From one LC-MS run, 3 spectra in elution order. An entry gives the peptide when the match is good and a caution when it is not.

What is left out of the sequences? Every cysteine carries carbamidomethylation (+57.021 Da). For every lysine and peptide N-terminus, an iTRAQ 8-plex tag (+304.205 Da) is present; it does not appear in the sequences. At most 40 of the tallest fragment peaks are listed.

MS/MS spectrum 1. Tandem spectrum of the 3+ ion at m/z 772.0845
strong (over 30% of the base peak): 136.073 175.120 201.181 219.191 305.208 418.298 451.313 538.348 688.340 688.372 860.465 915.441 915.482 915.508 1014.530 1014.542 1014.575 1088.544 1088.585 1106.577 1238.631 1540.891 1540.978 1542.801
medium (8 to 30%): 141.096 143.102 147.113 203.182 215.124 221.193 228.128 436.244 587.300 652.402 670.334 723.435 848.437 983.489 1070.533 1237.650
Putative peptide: N(-17.03)GQTLNVLVSYDANSK [0.40]; or NGQ(-17.03)TLNVLVSYDANSK [0.35]
Peak identities (top candidate): 136.073 = imm(Y), 451.313 = y1, 538.348 = y2, 587.300 = b3, 652.402 = y3, 670.334 = b4-H2O, 688.340 = b4, 723.435 = y4, 915.482 = b6, 983.489 = y6-H2O, 1014.542 = b7, 1070.533 = y7-H2O, 1088.544 = y7

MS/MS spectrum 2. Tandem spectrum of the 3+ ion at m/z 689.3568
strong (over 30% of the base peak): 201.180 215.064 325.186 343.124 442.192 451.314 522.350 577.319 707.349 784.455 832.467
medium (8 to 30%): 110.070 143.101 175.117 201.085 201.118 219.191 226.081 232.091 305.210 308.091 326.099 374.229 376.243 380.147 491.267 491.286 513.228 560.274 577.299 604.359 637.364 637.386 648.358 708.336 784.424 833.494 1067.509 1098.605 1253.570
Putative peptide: ADLLDIN(+0.98)GQIFAEQGR via the M+1 peak [0.40]; or ADLLDIN(+0.98)GQ(+0.98)IFAEQGR [0.35]
Peak identities (top candidate): 175.117 = y1, 305.210 = tag ion, 376.243 = b1, 491.267 = b2, 560.274 = y5, 604.359 = b3, 707.349 = y6, 832.467 = b5

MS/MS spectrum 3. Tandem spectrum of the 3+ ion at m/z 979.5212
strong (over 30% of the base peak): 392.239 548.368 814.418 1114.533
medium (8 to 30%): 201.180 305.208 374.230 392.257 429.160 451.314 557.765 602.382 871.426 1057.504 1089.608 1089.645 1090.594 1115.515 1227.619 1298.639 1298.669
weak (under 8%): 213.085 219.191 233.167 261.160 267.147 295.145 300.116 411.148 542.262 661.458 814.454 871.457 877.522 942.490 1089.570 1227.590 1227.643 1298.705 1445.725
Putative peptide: SPIDN(-17.03)GADGIAFFIAAPDSEIPK [0.75]
Peak identities: 213.085 = internal-PD, 261.160 = internal-FI, 267.147 = internal-FF-CO, 295.145 = internal-FF, 300.116 = internal-PDS, 392.239 = b1, 429.160 = internal-PDSE, 451.314 = y1, 548.368 = y2, 602.382 = b3, 661.458 = y3, 814.418 = b5, 871.457 = b6, 877.522 = y5, 942.490 = b7, 1057.504 = b8, 1089.608 = y7, 1114.533 = b9, 1227.619 = b10, 1298.639 = b11, 1445.725 = b12

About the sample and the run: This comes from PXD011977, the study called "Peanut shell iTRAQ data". The sample material stems from Arachis hypogaea. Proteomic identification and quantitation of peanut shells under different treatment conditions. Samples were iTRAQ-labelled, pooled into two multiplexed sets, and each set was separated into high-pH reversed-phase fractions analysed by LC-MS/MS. The sample: run type: fraction series; material: shell; extract: high-pH reversed-phase peptide fraction; itraq channels: mixed treatment conditions. Proteins were proteolysed with trypsin. Spectrometer: TripleTOF 5600.